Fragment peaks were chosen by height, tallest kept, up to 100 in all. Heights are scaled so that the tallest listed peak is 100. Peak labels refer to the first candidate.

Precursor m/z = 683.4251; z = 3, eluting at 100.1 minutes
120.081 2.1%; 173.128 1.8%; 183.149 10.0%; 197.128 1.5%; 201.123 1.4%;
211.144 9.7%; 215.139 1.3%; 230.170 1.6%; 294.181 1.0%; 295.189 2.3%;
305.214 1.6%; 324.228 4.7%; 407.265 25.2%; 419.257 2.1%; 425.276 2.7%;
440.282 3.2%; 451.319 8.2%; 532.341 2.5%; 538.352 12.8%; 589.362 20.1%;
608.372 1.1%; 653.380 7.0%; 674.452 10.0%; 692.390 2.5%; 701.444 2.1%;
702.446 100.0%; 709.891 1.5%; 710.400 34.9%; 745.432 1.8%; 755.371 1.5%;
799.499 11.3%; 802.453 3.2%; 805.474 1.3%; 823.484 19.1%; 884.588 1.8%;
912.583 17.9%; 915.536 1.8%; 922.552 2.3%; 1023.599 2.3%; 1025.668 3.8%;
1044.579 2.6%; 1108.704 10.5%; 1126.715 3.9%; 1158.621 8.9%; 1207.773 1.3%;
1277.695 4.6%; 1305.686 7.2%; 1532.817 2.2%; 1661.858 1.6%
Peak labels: y1 451.319; y2 538.352; y3 653.380; y4 710.400; y5 823.484; y6 922.552; y7 1023.599; b1 419.257; b2 532.341; b3 589.362; b4 702.446; b5 799.499; b6 912.583; b7 1025.668; b8 1126.715; y4-H2O 692.390; y5-H2O 805.474; b8-H2O 1108.704; b9-H2O 1207.773; a4 674.452; a6 884.588; internal TV-CO 173.128; internal IP-CO 183.149; internal LT-H2O 197.128; internal TV 201.123; internal IP 211.144; internal LT 215.139; internal IPI 324.228; internal PILT 425.276; intact tag 305.214
Peptide: (+304.21)-NLGIPILTVLGDSK(+304.21) (prob. 0.99)
Modified residues: a TMTpro tag on the N-terminus and a TMTpro tag on K14; Precursor mass error: -0.2 ppm; Explained intensity: 80%; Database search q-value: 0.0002; Source protein: Cytoskeleton-associated protein 5 (Ckap5, A0A8I6ALB1); Residues: 941-954; Organism: Rattus norvegicus; Precursor neutral mass: 2047.253 Da

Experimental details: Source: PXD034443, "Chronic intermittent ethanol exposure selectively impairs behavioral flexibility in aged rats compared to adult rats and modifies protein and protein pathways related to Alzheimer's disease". The sample comes from Rattus norvegicus. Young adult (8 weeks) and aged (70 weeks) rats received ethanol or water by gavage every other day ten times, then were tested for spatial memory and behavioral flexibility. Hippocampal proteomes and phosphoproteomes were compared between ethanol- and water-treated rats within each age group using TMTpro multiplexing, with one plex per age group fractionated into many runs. Sample conditions: material: hippocampus; time: young adult (8 weeks old at start); tmt mix: ethanol gavage and water gavage rats; fraction: 22. Protease used: trypsin. MS used: Q Exactive HF.